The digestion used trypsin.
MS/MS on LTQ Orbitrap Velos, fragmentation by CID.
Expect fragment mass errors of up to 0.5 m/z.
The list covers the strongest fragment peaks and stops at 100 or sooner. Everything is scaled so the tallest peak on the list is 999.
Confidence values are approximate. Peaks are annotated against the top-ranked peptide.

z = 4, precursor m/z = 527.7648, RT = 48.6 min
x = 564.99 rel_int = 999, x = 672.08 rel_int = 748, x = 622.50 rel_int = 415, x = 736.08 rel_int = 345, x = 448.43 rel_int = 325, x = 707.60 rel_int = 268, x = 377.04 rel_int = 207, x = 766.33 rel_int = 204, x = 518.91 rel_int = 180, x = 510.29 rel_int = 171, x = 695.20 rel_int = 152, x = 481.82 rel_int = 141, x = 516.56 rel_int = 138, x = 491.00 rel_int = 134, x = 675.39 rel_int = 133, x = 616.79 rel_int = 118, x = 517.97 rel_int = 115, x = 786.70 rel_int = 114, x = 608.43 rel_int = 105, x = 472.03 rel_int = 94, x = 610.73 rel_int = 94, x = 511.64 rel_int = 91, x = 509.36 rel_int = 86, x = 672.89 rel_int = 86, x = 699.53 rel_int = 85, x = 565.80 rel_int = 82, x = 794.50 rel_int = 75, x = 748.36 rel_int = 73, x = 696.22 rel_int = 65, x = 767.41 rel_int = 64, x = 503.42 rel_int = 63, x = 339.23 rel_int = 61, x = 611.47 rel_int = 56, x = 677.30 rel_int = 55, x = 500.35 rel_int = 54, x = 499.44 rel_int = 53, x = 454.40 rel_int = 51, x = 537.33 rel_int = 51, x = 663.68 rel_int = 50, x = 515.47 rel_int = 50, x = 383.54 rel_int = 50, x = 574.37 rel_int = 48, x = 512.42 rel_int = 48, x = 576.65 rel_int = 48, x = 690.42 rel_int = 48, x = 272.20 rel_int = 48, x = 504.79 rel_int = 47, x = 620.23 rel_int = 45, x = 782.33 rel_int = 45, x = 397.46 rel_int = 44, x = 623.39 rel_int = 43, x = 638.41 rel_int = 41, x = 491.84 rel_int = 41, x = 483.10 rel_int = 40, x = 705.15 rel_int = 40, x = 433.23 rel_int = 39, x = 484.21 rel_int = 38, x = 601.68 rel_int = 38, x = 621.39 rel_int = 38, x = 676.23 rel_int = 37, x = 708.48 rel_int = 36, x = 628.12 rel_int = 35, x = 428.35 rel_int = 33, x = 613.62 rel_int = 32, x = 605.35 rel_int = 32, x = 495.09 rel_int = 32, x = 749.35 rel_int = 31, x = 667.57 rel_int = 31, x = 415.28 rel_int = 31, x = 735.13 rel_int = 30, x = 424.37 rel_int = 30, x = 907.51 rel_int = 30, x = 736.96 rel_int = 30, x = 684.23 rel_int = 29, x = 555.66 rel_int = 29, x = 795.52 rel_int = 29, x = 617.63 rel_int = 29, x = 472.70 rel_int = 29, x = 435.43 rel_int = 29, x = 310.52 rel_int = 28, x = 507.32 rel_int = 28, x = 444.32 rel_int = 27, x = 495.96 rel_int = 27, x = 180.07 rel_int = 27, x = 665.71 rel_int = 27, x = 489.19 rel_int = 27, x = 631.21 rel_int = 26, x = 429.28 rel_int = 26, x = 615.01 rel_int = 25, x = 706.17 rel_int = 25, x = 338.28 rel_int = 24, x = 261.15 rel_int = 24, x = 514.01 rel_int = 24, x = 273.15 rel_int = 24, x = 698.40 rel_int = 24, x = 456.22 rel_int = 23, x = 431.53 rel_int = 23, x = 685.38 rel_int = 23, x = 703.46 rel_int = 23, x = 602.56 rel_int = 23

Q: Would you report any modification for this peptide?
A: The answer is yes: oxidation on M2.

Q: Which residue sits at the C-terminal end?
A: Lysine, written K.

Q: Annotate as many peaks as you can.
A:
- y_8++, 516.56
- y_9++, 564.99
- y_9+++, 377.04
- y_10++, 622.50
- y_11++, 672.08
- y_11+++, 448.43
- y_12++, 707.60
- y_12+++, 472.03
- y_13++, 736.08
- y_14++, 786.70
- y_16+++, 616.79
- b_2, 261.15
- b_4, 537.33
- b_5, 638.41
- b_6, 695.20
- b_7, 766.33
- b_9-H2O++, 481.82
- b_9++ or y_13+++, 491.00
- b_6 M+1, 696.22
- b_7 M+1, 767.41

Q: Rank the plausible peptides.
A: LM(+15.99)FETGAVDPHVIDEYKK (confidence 0.99)

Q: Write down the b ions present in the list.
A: b2, b4, b5, b6 and b7.

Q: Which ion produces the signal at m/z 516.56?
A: The identity of the m/z 516.56 peak is y_8++: the last 8 residues (HVIDEYKK), charge 2+.